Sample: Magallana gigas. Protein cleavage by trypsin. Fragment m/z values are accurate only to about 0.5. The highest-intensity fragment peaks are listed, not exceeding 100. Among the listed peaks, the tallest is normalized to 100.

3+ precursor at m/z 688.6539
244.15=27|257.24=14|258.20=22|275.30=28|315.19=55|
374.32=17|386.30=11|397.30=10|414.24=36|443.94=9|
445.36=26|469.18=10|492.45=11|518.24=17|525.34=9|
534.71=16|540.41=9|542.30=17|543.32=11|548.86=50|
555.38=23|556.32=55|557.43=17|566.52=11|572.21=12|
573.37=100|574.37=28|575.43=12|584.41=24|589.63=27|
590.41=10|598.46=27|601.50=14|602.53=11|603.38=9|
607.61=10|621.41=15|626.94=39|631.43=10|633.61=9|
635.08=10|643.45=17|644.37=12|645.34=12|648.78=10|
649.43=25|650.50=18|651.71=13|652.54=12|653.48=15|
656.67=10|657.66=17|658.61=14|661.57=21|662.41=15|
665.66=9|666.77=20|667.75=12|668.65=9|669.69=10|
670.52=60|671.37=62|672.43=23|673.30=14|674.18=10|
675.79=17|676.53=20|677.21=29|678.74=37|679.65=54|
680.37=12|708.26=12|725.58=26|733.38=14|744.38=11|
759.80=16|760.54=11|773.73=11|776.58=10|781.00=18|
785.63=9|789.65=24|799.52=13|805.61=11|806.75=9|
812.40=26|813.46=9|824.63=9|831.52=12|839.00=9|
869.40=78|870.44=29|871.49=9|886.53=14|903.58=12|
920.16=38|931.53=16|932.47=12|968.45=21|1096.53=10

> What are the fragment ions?
y7 869.40
b10(2+) 548.86
b12(2+) 626.94
y16(2+) 920.16
y7 iso1 870.44
b11(2+) 598.46
y6 812.40
y5 649.43
y8 968.45
y4 518.24
b8 886.53
b15(2+) 831.52
b9(2+) 492.45
b10 1096.53
y6 iso1 813.46
b8(2+) 443.94
y11(2+) 633.61

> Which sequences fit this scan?
- PQYTGHDSPLVGYMDIDR - very strong

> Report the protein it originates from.
Protein-serine/threonine kinase (CGI_10016563, K1RCH3), residues 309 to 326 (not unique: other genes encoding it, 2).

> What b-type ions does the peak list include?
b8, b9, b10, b11, b12 and b15.

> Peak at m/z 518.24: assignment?
The identity of the m/z 518.24 peak is y4: the last 4 residues (DIDR), charge 1+.